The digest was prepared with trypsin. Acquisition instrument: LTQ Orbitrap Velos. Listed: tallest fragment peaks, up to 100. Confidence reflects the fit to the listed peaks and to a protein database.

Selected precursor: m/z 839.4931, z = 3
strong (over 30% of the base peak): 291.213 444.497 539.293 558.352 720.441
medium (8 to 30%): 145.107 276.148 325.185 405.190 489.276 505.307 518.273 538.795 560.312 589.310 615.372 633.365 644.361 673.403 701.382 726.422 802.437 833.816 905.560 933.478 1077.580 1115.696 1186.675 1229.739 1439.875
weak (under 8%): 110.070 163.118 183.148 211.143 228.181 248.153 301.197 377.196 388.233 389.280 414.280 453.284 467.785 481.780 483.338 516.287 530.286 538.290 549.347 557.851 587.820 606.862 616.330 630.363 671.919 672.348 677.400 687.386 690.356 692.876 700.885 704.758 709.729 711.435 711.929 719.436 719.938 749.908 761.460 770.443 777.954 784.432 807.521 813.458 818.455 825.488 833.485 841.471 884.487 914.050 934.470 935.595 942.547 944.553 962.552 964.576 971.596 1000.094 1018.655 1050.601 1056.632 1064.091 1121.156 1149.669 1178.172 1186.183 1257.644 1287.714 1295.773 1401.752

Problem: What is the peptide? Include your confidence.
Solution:
1. [+144.1021]-MEIATK[+144.1021]DPLNPIK[+144.1021]QDVK[+144.1021], 0.99

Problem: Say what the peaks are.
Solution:
ion	m/z
b7^2	539.293
y10^2	720.441
y7^2	558.352
y1	291.213
b2	405.190
b10^2	701.382
b3	518.273
b7	1077.580
y8^2	615.372
y5	905.560
cleaved tag	145.107
b4	589.310
y7	1115.696
int(PIK[+144.1021]QD)	726.422
int(ATK[+144.1021]D)	560.312
y10	1439.875
y4	633.365
int(PLN)	325.185
b1	276.148
b9^2	644.361
y3	505.307
y8	1229.739
int(TK[+144.1021]D)	489.276
prec-17^3	833.816
b10	1401.752
y5^2	453.284
b6^2	481.780
b15^2	1064.091
int(K[+144.1021]QD)	516.287
b8^2	587.820
int(PL-28)	183.148
a1	248.153
b11^2	749.908
int(PLNPIK[+144.1021])	807.521
prec-18^3	833.485
int(PIK[+144.1021]QDV)	825.488
int(PL)	211.143
y8-17^2	606.862
y14^2	1000.094
y13^2	964.576
y10-17^2	711.929
b6	962.552
b5-18	672.348
b5	690.356
a2	377.196
int(PIK[+144.1021])	483.338
b7-18^2	530.286
y16^2	1121.156
b13^2	942.547
y11^2	777.954
b9	1287.714
y9^2	671.919
y12^2	914.050
y10-18^2	711.435
y7-18^2	549.347
y15^3	704.758
y15^2	1056.632